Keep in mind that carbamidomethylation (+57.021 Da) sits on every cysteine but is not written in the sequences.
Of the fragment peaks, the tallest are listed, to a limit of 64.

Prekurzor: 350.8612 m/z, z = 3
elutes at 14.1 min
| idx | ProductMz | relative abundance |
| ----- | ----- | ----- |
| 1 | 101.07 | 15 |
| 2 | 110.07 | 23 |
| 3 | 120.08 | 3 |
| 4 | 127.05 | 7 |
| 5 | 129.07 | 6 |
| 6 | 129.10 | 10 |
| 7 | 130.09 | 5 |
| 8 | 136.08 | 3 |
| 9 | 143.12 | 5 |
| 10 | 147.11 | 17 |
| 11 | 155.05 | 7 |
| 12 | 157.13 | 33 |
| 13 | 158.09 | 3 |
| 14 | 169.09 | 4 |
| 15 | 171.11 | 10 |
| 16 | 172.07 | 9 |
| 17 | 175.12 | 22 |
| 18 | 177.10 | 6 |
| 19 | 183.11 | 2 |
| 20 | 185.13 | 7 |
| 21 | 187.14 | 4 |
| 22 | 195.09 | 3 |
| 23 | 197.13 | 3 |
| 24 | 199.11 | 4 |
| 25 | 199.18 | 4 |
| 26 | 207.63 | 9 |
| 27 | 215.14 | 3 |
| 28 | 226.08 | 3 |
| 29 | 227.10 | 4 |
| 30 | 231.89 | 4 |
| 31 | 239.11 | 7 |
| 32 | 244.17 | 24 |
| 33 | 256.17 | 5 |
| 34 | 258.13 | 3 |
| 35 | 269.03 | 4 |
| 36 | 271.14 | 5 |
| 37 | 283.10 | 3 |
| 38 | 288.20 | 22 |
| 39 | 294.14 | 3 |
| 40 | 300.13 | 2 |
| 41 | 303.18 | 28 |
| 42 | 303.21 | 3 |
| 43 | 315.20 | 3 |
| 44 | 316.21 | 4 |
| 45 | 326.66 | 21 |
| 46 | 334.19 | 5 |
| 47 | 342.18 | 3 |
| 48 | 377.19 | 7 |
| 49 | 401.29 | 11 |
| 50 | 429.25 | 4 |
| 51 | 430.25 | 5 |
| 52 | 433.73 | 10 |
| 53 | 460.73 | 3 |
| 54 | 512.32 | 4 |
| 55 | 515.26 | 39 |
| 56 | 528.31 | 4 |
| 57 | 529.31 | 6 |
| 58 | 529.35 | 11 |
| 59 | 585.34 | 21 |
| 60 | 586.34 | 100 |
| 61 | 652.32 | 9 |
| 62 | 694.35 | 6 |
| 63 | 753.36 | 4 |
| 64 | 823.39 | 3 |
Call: ALLTHPDQR
P(correct): 99%
Other candidates: none in contention
Modifications: none
Chemical formula: C45H75N15O14
Monoisotopic mass: 1049.5618 Da
Explained intensity: 36%
Cleavages seen: 6 of 8
Neutral mass: 1049.562 Da
Order not fixed by the main ion series: A1-L2, P6-D7
Matched peaks: 101.07 [Imm-Q] | 110.07 [Imm-H] | 157.13 [a2] | 158.09 [y1-NH3] | 175.12 [y1] | 185.13 [b2] | 258.13 [y4++] | 303.18 [y2] | 326.66 [y5++] | 377.19 [y6++] | 433.73 [y7++] | 515.26 [y4] | 652.32 [y5] | 753.36 [y6]

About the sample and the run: Digestion: trypsin. These are HCD spectra acquired on Orbitrap Exploris 480.